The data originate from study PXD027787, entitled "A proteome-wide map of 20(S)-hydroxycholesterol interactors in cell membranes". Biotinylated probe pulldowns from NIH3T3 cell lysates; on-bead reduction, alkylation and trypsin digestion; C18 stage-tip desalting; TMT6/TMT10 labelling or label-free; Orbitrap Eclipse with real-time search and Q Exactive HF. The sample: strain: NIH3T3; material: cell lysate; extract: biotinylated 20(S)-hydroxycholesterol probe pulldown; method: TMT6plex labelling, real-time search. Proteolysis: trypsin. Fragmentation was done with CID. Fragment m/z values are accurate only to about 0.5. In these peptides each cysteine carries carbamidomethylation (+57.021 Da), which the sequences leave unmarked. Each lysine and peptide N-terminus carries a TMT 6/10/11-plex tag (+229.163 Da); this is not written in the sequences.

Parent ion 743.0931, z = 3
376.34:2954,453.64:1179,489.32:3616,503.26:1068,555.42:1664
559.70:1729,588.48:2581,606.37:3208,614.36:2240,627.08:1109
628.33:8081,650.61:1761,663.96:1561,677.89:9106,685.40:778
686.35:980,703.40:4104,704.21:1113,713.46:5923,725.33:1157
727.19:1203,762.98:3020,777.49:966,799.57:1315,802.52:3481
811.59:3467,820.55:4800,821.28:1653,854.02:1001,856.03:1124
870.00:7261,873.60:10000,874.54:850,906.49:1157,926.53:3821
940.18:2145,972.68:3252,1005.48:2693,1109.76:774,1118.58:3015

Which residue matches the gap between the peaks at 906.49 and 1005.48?
The spacing of 98.99 matches valine (V), whose residue mass is 99.07.

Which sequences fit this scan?
NFDYHVLHVAVDVIK
Match confidence: 99%

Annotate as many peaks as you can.
376.34 y1
489.32 y2
588.48 y3
703.40 y4
802.52 y5
873.60 y6
972.68 y7
1109.76 y8
555.42 y8^2
811.59 y12^2
606.37 b3
906.49 b5
1005.48 b6
1118.58 b7
559.70 b7^2
628.33 b8^2
677.89 b9^2
713.46 b10^2
762.98 b11^2
820.55 b12^2
870.00 b13^2
926.53 b14^2
685.40 y4-18
686.35 y4-17
704.21 y4+i
874.54 y6+i

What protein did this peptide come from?
Prostaglandin G/H synthase 1 (Ptgs1, P22437), residues 441 to 455.

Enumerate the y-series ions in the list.
y1, y2, y3, y4, y5, y6, y7, y8 and y12.